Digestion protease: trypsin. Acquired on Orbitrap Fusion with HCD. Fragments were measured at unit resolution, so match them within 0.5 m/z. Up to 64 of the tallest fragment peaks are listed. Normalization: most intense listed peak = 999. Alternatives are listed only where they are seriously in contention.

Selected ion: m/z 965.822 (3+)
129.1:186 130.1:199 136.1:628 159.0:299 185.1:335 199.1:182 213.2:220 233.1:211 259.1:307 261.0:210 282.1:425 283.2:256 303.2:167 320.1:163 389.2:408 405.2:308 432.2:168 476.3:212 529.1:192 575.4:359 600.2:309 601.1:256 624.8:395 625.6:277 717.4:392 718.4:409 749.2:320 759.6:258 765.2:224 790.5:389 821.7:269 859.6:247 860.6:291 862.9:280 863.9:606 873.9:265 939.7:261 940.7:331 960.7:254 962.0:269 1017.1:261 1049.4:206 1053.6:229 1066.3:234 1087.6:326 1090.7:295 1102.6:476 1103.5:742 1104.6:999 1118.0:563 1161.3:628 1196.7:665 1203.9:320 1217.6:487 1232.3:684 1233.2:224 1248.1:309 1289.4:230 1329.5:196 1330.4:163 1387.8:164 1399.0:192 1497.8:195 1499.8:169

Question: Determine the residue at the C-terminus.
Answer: Lysine, i.e. K.

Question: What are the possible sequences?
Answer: {"VGYLAASQCFHEGTDVIMLTTNQIRK": "99%"}

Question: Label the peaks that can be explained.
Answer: y2 303.2, y6 759.6, y7 860.6, y9 1104.6, y10 1217.6, y18++ 1053.6, y19++ 1118.0, y20++ 1161.3, y21++ 1196.7, y22++ 1232.3, y25++ 1399.0, b3 320.1, b6 575.4, b18++ 962.0, y1-NH3 130.1, a5 476.3, a2 or y1-H2O 129.1, b8 or b15++ 790.5, Y immonium 136.1

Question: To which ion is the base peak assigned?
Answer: The annotation at m/z 1104.6 is y9, which stands for the last 9 residues (MLTTNQIRK), charge 1+.